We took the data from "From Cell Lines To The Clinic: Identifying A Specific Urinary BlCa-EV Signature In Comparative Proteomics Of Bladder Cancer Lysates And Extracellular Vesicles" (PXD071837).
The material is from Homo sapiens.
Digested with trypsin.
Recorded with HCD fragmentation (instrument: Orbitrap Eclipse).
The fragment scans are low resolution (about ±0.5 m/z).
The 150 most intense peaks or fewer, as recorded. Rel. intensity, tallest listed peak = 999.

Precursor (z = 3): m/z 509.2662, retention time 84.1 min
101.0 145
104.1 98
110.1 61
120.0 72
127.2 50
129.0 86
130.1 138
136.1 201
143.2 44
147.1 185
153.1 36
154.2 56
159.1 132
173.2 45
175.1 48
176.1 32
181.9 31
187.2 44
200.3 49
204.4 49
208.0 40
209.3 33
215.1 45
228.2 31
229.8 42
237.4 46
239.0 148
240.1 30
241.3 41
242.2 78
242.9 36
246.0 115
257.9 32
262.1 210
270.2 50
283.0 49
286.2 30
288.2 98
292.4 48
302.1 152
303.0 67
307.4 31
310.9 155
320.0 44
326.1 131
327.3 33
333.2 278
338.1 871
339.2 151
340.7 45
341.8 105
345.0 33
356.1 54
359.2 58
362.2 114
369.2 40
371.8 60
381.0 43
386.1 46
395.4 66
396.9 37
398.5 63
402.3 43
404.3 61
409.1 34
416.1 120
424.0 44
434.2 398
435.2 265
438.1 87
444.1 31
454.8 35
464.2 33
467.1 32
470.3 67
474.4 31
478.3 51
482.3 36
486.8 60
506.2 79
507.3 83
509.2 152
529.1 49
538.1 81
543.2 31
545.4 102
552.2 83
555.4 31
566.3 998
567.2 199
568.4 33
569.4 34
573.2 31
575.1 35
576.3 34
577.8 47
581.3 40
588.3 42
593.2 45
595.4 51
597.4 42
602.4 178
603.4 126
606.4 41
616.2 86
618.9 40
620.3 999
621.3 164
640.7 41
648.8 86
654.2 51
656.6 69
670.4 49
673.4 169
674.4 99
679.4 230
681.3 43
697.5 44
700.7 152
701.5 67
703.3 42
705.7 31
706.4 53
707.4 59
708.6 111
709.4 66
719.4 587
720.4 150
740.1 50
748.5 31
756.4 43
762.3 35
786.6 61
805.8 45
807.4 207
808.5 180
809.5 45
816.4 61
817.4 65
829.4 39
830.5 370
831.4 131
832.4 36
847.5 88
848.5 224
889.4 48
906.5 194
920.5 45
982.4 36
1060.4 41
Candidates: {"THVPMLQVWTADK": "near certain"}
Modifications: none
Formula: C69H108N18O19S
Calculated monoisotopic mass: 1524.7759 Da
Mass error: +0.6 ppm
Matched intensity: 45%
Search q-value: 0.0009
Source protein: Nuclear cap-binding protein subunit 1 (NCBP1, Q09161)
Residues: 209-221
Species: Homo sapiens
Residues the ladder does not order: T1-H2, P4-M5
Peak labels:
m/z 620.3: y(5)+
m/z 566.3: b(5)+
m/z 338.1: b(3)+
m/z 719.4: y(6)+
m/z 434.2: y(4)+
m/z 830.5: y(7)-NH3+
m/z 333.2: y(3)+
m/z 679.4: b(6)+
m/z 262.1: y(2)+
m/z 807.4: b(7)+
m/z 567.2: b(5)+ 13C
m/z 906.5: b(8)+
m/z 147.1: y(1)+
m/z 621.3: y(5)+ 13C
m/z 720.4: y(6)+ 13C
m/z 239.0: b(2)+
m/z 130.1: y(1)-NH3+
m/z 159.1: Imm-W
m/z 831.4: y(7)-NH3+ 13C
m/z 104.1: Imm-M
m/z 847.5: y(7)+
m/z 110.1: Imm-H